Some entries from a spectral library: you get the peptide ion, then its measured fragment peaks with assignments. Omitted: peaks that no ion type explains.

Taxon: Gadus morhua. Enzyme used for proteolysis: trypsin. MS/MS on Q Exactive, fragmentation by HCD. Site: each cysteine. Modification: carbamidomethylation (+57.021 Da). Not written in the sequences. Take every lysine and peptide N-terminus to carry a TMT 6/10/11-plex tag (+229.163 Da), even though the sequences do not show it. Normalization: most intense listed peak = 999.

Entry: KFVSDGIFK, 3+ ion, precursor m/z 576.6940
230.170;999 tag ion
518.315;515 b5 2+
523.344;440 y2
376.275;434 y1
693.450;419 y4
120.081;244 imm F
546.826;231 b6 2+
367.751;207 b2 2+
895.508;199 y6
417.285;145 b3 2+
1092.644;124 b6
603.870;103 b7 2+ iso1
1035.624;98 b5
603.368;88 b7 2+
294.218;83 b1 2+
1141.644;79 y8
Chance of being right: 99%

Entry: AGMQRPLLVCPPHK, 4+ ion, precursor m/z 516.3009
230.170;999 tag ion
376.276;768 y1
110.072;621 imm H
548.829;409 b8 2+
513.335;379 y2
598.363;359 b9 2+
610.388;359 y3
133.043;254 imm C(cam)
678.379;207 b10 2+
354.224;156 y4 2+
492.286;145 b7 2+
707.441;123 y4
257.171;118 y2 2+
305.697;110 y3 2+
489.270;85 b3
387.218;85 b5 2+
756.404;49 b5-NH3
Chance of being right: 99%

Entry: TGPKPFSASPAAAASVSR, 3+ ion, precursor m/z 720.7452
230.170;999 tag ion
829.453;779 y9
1318.675;578 y14
120.081;494 imm F
666.390;483 b9 2+
421.779;427 b4 2+
587.355;362 b7 2+
785.953;308 b12 2+
175.119;297 y1
622.874;294 b8 2+
916.483;294 y10
915.508;248 y17 2+
714.741;241 prec-H2O 3+
987.522;240 y11
750.434;229 b11 2+
331.218;228 b1
821.473;223 b13 2+
1074.555;219 y12
543.840;198 b6 2+
732.400;177 y8
661.363;170 y7
590.326;150 y6
245.124;150 y2-NH3
388.239;131 b2
240.134;129 int PAA
857.491;113 b14 2+ iso1
886.997;112 y16 2+
303.223;108 a1
891.503;107 b15-H2O 2+
856.991;94 b14 2+
657.385;94 b9-H2O 2+
Chance of being right: 99%

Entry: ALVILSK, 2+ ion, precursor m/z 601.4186
230.170;999 tag ion
513.360;824 b3
414.291;746 b2
301.207;606 b1
576.392;533 y3
689.476;505 y4
626.444;502 b4
463.308;469 y2
788.545;318 y5
376.276;304 y1
739.529;258 b5
273.212;239 a1
901.629;233 y6
386.297;161 a2
485.365;106 a3
826.562;86 b6
598.448;41 a4
213.160;39 int LV
185.165;35 int LV-CO
Chance of being right: 99%

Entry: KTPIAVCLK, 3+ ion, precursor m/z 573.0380
230.170;999 tag ion
376.275;894 y1
485.328;891 b5 2+
649.390;840 y3
449.809;808 b4 2+
819.495;635 y5
489.359;466 y2
344.741;453 b2 2+
748.458;430 y4
534.862;335 b6 2+
1029.632;326 y7
969.648;238 b5
587.427;206 b1
614.876;193 b7 2+
688.476;157 b2
294.217;143 b1 2+
898.612;118 b4
1130.679;115 y8
1068.716;104 b6
870.616;81 a4
282.181;79 int PIA
932.581;69 y6
133.043;66 imm C(cam)
Chance of being right: 99%

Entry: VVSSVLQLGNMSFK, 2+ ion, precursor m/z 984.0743
230.170;999 tag ion
329.238;713 b1
912.481;584 y6
602.371;523 b4
701.439;489 b5
814.524;454 b6
376.275;450 y1
942.582;448 b7
428.307;418 b2
301.243;405 a1
1025.564;368 y7
610.376;325 y3
523.344;289 y2
1266.707;270 y9
515.339;266 b3
1153.624;213 y8
1539.839;204 y12
741.417;200 y4
673.445;185 a5
683.429;183 b5-H2O
1055.666;173 b8
584.360;171 b4-H2O
1638.908;154 y13
975.564;153 prec-NH3 2+
855.459;127 y5
1136.596;106 y8-NH3
1226.730;98 b10
574.376;92 a4
400.312;89 a2
1365.773;86 y10
1452.808;84 y11
1112.687;83 b9
120.081;77 imm F
975.069;66 prec-H2O 2+
1357.770;62 b11
914.586;53 a7
242.150;48 int LQ
1444.802;43 b12
Chance of being right: 99%